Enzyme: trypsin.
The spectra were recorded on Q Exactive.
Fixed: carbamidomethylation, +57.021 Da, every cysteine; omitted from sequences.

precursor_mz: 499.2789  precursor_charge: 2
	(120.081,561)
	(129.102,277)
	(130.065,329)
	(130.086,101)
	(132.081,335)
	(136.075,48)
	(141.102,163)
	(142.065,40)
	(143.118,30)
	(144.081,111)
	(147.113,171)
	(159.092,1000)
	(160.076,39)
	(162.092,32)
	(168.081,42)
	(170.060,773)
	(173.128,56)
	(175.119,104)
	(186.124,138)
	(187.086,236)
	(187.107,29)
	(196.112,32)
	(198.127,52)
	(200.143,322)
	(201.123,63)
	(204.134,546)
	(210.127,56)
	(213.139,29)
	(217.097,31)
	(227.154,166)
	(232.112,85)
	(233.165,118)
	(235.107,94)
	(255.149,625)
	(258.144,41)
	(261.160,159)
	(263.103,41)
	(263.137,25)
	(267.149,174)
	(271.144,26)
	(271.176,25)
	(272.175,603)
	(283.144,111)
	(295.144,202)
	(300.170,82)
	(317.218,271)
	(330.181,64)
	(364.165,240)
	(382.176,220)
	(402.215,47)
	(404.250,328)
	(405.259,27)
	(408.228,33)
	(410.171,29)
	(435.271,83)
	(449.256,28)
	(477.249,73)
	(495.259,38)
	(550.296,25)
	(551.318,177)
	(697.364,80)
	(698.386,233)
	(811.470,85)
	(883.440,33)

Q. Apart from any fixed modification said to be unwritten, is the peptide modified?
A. Negative.

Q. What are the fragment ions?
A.
mz,ion
147.113,y1
204.134,y2
317.218,y3
404.250,y4
551.318,y5
698.386,y6
811.470,y7
300.170,b2
129.102,y1-H2O
130.086,y1-NH3
186.124,y2-H2O
187.107,y2-NH3
272.175,a2
173.128,int. SL-CO
201.123,int. SL
217.097,int. FS-H2O
233.165,int. LF-CO
235.107,int. FS
258.144,int. SLG
261.160,int. LF
267.149,int. FF-CO
295.144,int. FF
364.165,int. FFS-H2O
382.176,int. FFS
408.228,int. LFF
495.259,int. LFFS
120.081,imm F
159.092,imm W

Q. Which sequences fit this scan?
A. {"WLFFSLGK": "99%"}

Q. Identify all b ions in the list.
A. b2.